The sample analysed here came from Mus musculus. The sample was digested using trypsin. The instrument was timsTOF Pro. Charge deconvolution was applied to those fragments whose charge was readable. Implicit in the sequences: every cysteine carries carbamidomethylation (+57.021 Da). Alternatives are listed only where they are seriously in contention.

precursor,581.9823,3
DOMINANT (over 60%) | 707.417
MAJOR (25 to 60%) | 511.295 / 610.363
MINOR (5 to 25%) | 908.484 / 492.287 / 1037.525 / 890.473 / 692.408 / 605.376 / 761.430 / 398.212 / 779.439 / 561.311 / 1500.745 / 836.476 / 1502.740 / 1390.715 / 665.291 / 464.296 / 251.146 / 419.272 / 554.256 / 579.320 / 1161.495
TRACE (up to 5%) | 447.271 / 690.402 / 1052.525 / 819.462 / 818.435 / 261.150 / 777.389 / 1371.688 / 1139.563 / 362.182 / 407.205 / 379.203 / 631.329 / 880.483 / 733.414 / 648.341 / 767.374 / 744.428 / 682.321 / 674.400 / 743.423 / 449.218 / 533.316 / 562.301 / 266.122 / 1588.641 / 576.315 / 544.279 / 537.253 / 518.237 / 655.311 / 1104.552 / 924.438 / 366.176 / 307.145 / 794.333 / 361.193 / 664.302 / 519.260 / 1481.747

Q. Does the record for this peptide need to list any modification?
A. None.

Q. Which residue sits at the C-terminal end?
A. Lysine (K).

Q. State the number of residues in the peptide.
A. Number of residues: 15.

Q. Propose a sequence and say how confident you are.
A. LIQHISSEEPVLHNK (secure, 99%)

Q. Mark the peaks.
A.
398.212,y3 +HNK
511.295,y4 +L
610.363,y5 +V
707.417,y6 +P
1052.525,y9 +SEE
1139.563,y10 +S
492.287,b4
605.376,b5 +I
692.408,b6 +S
779.439,b7 +S
908.484,b8 +E
1037.525,b9 +E
519.260,b9++
690.402,y6-NH3
1371.688,y12-H2O
1500.745,y13-NH3
674.400,b6-H2O
761.430,b7-H2O
890.473,b8-H2O
464.296,a4
880.483,a8
576.315,precursor-NH3+++
266.122,int(QH)
447.271,int(PVLH)
561.311,int(PVLHN)

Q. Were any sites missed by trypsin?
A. It has none.

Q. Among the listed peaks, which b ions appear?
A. b4, b5, b6, b7, b8 and b9.

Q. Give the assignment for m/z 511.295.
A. m/z 511.295: y4, the last 4 residues (LHNK), charge 1+.

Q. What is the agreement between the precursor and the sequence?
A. Theoretical m/z 581.9845; mass error -3.7 ppm.